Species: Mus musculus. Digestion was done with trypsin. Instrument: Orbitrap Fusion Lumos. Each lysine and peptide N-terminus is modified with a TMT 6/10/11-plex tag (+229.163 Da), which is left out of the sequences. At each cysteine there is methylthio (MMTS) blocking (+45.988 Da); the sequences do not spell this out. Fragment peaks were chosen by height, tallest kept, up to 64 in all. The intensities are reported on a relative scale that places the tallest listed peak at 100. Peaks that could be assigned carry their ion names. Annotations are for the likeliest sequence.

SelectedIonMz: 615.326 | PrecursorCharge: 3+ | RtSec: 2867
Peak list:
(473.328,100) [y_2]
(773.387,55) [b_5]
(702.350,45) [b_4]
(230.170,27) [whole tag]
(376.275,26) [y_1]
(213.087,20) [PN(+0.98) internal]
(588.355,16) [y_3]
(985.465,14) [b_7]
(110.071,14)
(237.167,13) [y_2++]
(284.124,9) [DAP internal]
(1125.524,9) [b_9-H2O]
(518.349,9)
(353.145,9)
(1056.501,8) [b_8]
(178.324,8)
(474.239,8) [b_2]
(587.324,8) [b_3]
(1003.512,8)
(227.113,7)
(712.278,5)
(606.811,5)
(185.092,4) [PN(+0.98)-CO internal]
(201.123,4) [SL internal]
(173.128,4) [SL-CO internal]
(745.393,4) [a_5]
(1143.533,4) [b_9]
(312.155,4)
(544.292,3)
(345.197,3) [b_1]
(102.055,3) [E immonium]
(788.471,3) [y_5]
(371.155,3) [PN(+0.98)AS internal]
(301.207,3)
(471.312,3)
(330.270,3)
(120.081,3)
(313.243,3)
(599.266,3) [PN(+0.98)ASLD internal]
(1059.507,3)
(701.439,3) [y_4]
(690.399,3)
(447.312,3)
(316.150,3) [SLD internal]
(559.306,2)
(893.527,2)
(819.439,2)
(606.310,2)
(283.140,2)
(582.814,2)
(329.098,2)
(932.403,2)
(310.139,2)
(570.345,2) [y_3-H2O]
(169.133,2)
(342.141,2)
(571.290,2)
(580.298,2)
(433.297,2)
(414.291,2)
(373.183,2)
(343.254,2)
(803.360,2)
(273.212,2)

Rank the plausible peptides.
DEIDAPN(+0.98)ASLDPK [0.98]

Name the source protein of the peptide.
Titin (Ttn, A2ASS6), residues 26489 to 26501.

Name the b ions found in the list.
b1, b2, b3, b4, b5, b7, b8 and b9.

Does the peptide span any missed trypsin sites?
There are none.